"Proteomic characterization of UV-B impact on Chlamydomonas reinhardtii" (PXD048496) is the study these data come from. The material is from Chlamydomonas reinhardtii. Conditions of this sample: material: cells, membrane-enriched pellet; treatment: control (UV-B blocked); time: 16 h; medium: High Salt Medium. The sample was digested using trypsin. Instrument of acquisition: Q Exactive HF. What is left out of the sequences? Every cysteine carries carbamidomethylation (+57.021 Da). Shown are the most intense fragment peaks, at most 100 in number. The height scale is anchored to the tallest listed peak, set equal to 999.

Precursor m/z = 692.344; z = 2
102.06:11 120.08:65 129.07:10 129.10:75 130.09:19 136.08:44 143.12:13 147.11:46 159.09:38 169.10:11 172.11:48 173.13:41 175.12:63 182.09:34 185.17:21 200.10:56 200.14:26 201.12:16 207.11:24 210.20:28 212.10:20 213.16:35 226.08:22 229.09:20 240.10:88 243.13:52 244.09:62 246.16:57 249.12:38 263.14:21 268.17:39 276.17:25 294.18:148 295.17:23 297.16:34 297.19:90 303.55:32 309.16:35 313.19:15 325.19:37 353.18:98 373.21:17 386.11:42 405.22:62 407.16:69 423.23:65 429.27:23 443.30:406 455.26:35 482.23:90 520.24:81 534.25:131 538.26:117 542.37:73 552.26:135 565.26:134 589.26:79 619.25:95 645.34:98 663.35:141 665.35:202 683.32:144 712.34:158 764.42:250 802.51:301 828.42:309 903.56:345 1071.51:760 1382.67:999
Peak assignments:
* 1071.51 = y8
* 828.42 = y6
* 665.35 = y5
* 294.18 = y2
* 552.26 = y4
* 534.25 = y4-H2O
* 538.26 = b5-H2O
* 129.10 = y1-H2O
* 407.16 = int. NEY
* 423.23 = y3
* 120.08 = immonium F
* 405.22 = y3-H2O
* 200.10 = b2
* 172.11 = a2
* 147.11 = y1
* 136.08 = immonium Y
* 182.09 = b2-H2O
* 276.17 = y2-H2O
* 295.17 = b3-H2O
* 130.09 = y1-NH3
* 313.19 = b3
* 102.06 = immonium E
Likeliest peptide: QAINEYLEEFK, 99%
PTMs: none | Molecular formula: C63H94N14O21 | Backbone bonds with an ion: 8 of 10 | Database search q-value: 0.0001 | Measured neutral mass: 1382.673 Da | Stretches of unproven order: Q1-A2, N4-E5